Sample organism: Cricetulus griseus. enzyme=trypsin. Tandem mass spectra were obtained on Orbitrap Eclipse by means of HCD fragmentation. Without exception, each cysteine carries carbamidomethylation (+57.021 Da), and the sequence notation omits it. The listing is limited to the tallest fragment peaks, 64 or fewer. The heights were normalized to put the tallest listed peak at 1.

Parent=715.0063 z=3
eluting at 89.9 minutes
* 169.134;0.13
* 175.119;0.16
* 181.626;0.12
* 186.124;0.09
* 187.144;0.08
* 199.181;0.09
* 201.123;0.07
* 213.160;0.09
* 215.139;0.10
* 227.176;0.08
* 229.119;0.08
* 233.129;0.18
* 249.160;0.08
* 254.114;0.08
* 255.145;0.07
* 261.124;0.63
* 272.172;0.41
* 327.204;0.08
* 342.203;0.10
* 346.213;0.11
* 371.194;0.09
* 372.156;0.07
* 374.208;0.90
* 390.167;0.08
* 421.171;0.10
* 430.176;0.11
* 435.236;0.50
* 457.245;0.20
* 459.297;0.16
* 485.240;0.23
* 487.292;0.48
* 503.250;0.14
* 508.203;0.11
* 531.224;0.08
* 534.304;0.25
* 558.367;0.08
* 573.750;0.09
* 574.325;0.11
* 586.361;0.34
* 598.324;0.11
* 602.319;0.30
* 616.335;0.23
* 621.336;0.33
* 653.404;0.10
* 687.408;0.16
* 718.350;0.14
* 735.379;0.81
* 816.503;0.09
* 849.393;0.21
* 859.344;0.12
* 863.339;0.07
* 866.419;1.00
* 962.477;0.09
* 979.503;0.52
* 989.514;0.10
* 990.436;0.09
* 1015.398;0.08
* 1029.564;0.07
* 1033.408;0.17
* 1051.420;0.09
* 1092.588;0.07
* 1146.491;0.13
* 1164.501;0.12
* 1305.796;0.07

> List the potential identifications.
{"SSPVCGSGMTSLLMNSVYPR": 0.99}

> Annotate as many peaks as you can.
866.419	y7
735.379	y6
261.124	int YP
979.503	y8
435.236	y3
272.172	y2
621.336	y5
534.304	y4
849.393	y7-NH3
233.129	int YP-CO
1033.408	b11-H2O
175.119	y1
718.350	y6-NH3
1146.491	b12-H2O
1164.501	b12
962.477	y8-NH3
199.181	int LL-CO
371.194	b4
1051.420	b11
531.224	b5
227.176	int LL
254.114	b3-H2O
201.123	int SL
255.145	y2-NH3
1092.588	y9
863.339	b9